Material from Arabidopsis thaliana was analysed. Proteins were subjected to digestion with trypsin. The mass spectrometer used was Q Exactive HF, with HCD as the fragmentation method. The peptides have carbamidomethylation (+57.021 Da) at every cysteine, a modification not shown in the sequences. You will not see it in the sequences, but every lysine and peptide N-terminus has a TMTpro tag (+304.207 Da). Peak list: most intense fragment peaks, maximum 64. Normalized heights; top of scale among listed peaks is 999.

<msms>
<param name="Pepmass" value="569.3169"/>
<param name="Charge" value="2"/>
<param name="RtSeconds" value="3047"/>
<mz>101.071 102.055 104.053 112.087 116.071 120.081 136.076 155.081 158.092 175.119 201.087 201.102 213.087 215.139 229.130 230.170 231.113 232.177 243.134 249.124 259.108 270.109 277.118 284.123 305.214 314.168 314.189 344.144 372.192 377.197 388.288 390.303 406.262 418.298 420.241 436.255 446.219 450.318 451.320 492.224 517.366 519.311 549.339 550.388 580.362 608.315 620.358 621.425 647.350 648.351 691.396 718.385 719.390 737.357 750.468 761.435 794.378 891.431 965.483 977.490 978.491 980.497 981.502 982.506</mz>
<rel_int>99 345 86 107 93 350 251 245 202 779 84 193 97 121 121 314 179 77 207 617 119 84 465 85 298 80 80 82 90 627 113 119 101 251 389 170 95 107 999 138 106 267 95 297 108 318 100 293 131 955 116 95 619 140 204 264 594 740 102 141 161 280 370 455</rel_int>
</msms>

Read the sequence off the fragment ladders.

Precursor at m/z 569.3169 and 2+, hence neutral mass 1136.619 Da.

y series, reading in from the C-terminus, initial value water plus a proton (19.018):
y1 175.119: +156.101 = R
y3 377.197: +202.078 = perhaps A + M, or D + S, or T + T (order unknown)
y4 492.224: +115.027 = D
From the last y ion to the whole peptide (MH+): 645.40 = residues left unassigned

Stepping through the b ions from the N-terminus, beginning from a proton (1.007):
b1 418.298: +417.291 = L/I with the terminal +304.21
b2 517.366: +99.068 = V
b4 761.435: +244.069 = perhaps D + E, or M(+15.99) + P (order unknown)
Subtract the last b ion from the whole peptide (MH+, less water): 358.18 = residues left unassigned

Across the two ladders, b 517.366 to the complement of y 492.224: 129.04 = E

These steps get as far as LVED[gap 202.078]R, leaving the gaps open. L stands for leucine or isoleucine, which have the same mass.

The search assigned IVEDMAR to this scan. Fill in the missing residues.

MA accounts for the 202.078 gap (calc. 202.078).
The whole peptide comes to 1136.618 Da, against 1136.619 measured.

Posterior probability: 0.95
Assignments:
175.119,y1
377.197,y3
492.224,y4
418.298,b1
517.366,b2
761.435,b4
158.092,y1-NH3
229.130,y2-NH3
390.303,a1
102.055,imm E
104.053,imm M
112.087,imm R-NH3
305.214,tag ion